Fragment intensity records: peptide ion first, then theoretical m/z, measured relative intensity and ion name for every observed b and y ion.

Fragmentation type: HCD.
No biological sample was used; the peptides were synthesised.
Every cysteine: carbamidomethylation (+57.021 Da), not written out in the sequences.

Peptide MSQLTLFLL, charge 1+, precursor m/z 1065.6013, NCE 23
```text
460.222 | 110 b4
561.270 | 234 b5
674.354 | 477 b6
821.423 | 912 b7
934.507 | 999 b8
```

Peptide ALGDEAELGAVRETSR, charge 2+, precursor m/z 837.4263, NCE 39
```text
175.119 | 533 y1
185.128 | 368 b2
242.150 | 155 b3
262.151 | 108 y2
357.177 | 160 b4
363.199 | 287 y3
438.238 | 100 y8++
492.241 | 202 y4
494.780 | 477 y9++
557.257 | 69 b6
559.302 | 62 y10++
594.820 | 390 y11++
648.342 | 24 y5
659.341 | 999 y12++
686.299 | 61 b7
716.855 | 79 y13++
745.366 | 134 y14++
799.383 | 20 b8
801.908 | 104 y15++
818.448 | 26 y7
856.405 | 24 b9
875.469 | 78 y8
988.553 | 68 y9
1026.510 | 26 b11
1117.596 | 42 y10
1182.611 | 50 b12
1188.633 | 42 y11
1311.654 | 37 b13
1317.676 | 26 y12
1412.702 | 23 b14
1499.734 | 38 b15
```

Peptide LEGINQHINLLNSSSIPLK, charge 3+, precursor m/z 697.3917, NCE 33
```text
147.113 | 159 y1
243.134 | 401 b2
260.197 | 62 y2
300.155 | 186 b3
357.250 | 999 y3
396.704 | 11 b7++
470.334 | 49 y4
510.267 | 106 b9++
527.282 | 9 b5
557.366 | 26 y5
566.809 | 42 b10++
623.351 | 12 b11++
644.398 | 68 y6
655.341 | 11 b6
718.417 | 60 y13++
731.430 | 120 y7
792.400 | 66 b7
839.468 | 49 y15++
845.473 | 287 y8
896.010 | 12 y16++
905.484 | 28 b8
924.521 | 185 y17++
958.557 | 99 y9
972.531 | 10 b18++
989.042 | 69 y18++
1019.527 | 77 b9
1071.641 | 31 y10
1132.611 | 69 b10
1185.684 | 114 y11
1245.695 | 13 b11
1298.768 | 58 y12
1435.827 | 34 y13
```

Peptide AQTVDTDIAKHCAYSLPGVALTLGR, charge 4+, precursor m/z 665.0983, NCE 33
```text
175.119 | 134 y1
200.103 | 453 b2
223.640 | 17 y4++
232.140 | 177 y2
280.182 | 23 y5++
301.151 | 192 b3
345.224 | 297 y3
365.235 | 10 y7++
400.219 | 24 b4
442.272 | 404 y9++
446.272 | 999 y4
515.246 | 31 b5
542.330 | 25 y11++
559.356 | 725 y5
616.294 | 12 b6
630.393 | 957 y6
670.817 | 23 b12++
700.346 | 13 b20+++
706.335 | 28 b13++
729.462 | 115 y7
731.321 | 65 b7
753.391 | 11 y21+++
786.483 | 336 y8
787.867 | 42 b14++
831.383 | 64 b15++
844.405 | 41 b8
883.536 | 515 y9
887.925 | 121 b16++
915.442 | 39 b9
936.451 | 15 b17++
964.962 | 153 b18++
1014.496 | 43 b19++
1050.015 | 24 b20++
1083.652 | 25 y11
```

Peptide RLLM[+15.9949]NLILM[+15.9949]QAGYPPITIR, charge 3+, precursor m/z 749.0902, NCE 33
```text
175.119 | 275 y1
288.203 | 62 y2
300.197 | 66 y5++
348.724 | 262 y6++
379.223 | 110 b6++
389.251 | 60 y3
435.765 | 74 b7++
492.307 | 103 b8++
565.825 | 70 b9++
599.388 | 156 y5
644.355 | 130 b5
665.373 | 145 b11++
696.440 | 969 y6
757.439 | 190 b6
870.523 | 414 b7
916.525 | 999 y8
983.607 | 296 b8
987.562 | 214 y9
1115.621 | 189 y10
1130.642 | 89 b9
```

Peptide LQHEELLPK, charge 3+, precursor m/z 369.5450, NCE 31
```text
147.113 | 207 y1
244.166 | 999 y2
357.250 | 109 y3
379.209 | 63 b3
433.243 | 125 y7++
470.334 | 35 y4
508.251 | 60 b4
599.376 | 50 y5
637.294 | 198 b5
728.419 | 68 y6
750.378 | 134 b6
```

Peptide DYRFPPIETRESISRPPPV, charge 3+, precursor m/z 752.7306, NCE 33
```text
118.086 | 326 y1
215.139 | 356 y2
312.192 | 262 y3
340.164 | 110 b5++
388.690 | 69 b6++
409.245 | 446 y4
435.199 | 182 b3
445.232 | 67 b7++
582.267 | 134 b4
619.846 | 999 y11++
638.328 | 90 b10++
652.378 | 114 y6
789.436 | 316 y14++
837.962 | 596 y15++
852.494 | 161 y8
889.457 | 128 b7
911.497 | 425 y16++
924.474 | 177 b15++
981.536 | 191 y9
1018.499 | 245 b8
```

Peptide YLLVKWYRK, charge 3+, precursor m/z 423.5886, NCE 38
```text
147.113 | 42 y1
277.155 | 90 b2
303.214 | 57 y2
326.682 | 49 y4++
390.239 | 10 b3
390.729 | 169 y5++
440.264 | 55 y6++
466.277 | 251 y3
489.307 | 16 b4
496.806 | 34 y7++
553.348 | 14 y8++
652.357 | 999 y4
780.452 | 435 y5
879.520 | 175 y6
992.604 | 21 y7
```

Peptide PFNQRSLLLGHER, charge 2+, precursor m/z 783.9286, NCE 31
```text
175.119 | 999 y1
245.128 | 167 b2
304.162 | 88 y2
359.171 | 133 b3
441.220 | 88 y3
487.230 | 55 b4
498.242 | 283 y4
540.817 | 56 y9++
604.847 | 114 y10++
611.326 | 212 y5
632.352 | 217 b11++
643.331 | 211 b5
661.868 | 132 y11++
696.873 | 277 b12++
724.410 | 162 y6
735.402 | 75 y12++
837.494 | 180 y7
843.447 | 78 b7
924.526 | 519 y8
956.531 | 193 b8
1069.615 | 227 b9
1126.637 | 337 b10
1263.696 | 151 b11
1392.738 | 517 b12
```